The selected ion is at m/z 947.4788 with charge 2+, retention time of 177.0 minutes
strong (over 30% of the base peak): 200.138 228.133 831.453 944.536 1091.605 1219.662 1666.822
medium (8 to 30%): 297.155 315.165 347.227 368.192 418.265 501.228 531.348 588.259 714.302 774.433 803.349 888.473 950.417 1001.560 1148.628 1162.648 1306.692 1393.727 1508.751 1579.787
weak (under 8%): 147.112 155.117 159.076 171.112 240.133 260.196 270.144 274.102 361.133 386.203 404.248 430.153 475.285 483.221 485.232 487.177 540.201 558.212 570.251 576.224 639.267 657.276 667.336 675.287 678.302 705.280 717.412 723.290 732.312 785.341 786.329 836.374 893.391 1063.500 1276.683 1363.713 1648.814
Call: [Carbamidomethyl]-AVSADSSGAFIGGGELASLK
Reliability: speculative
Neutral mass: 1892.943 Da
Marked peaks: {"200.138": "a2", "831.453": "y9", "228.133": "b2", "1666.822": "y18", "1091.605": "y11", "944.536": "y10", "1219.662": "y13", "803.349": "b9", "1393.727": "y15", "501.228": "b5", "1306.692": "y14", "1508.751": "y16", "315.165": "b3", "774.433": "y8", "347.227": "y3", "368.192": "b4-H2O", "297.155": "b3-H2O", "418.265": "y4", "1162.648": "y12", "588.259": "b6", "1579.787": "y17", "950.417": "b10", "714.302": "b8-H2O", "531.348": "y5", "361.133": "int SADS", "274.102": "int SAD", "732.312": "b8", "717.412": "y7", "657.276": "b7-H2O", "147.112": "y1", "570.251": "b6-H2O", "1648.814": "y18-H2O", "785.341": "b9-H2O", "260.196": "y2", "675.287": "b7", "1063.500": "b11", "171.112": "int IG", "386.203": "b4", "159.076": "int SA", "483.221": "b5-H2O"}

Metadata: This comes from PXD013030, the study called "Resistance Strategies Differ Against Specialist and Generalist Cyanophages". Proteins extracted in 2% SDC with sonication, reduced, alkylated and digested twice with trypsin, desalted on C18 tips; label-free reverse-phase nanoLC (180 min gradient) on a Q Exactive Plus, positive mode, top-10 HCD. The sample: organism: Synechococcus; treatment: cyanophage infection. Proteins were subjected to digestion with trypsin. The data were collected using HCD fragmentation.